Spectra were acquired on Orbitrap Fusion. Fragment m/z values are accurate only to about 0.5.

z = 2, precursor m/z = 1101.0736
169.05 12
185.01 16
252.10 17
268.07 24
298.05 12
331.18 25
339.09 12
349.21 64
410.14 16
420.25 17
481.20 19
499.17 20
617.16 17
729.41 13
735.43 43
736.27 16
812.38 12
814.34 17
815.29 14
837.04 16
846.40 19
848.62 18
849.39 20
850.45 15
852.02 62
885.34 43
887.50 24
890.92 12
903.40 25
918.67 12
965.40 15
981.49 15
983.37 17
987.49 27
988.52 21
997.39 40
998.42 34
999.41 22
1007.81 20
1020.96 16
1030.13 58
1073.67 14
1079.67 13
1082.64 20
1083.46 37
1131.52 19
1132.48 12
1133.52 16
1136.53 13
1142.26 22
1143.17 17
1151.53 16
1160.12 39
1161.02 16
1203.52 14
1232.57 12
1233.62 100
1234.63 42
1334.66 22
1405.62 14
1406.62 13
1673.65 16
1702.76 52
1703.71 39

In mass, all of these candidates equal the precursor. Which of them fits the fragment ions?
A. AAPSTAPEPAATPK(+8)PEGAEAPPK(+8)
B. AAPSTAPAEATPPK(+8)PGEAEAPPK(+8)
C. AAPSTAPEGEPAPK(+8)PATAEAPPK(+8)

Result: B, AAPSTAPAEATPPK(+8)PGEAEAPPK(+8). b and y ions matched in the spectrum: 11 for A, 15 for B and 10 for C.

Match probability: 99%
Fragment matches: 252.10: y2 | 349.21: y3 | 420.25: y4 | 903.40: y9 | 1136.53: y11 | 1233.62: y12 | 1334.66: y13 | 1405.62: y14 | 1702.76: y17 | 852.02: y17^2+ | 887.50: y18^2+ | 981.49: y20^2+ | 1030.13: y21^2+ | 499.17: b6 | 331.18: y3-H2O | 410.14: b5-H2O | 481.20: b6-H2O | 849.39: b10-H2O | 1234.63: y12 isotope | 1406.62: y14 isotope | 1703.71: y17 isotope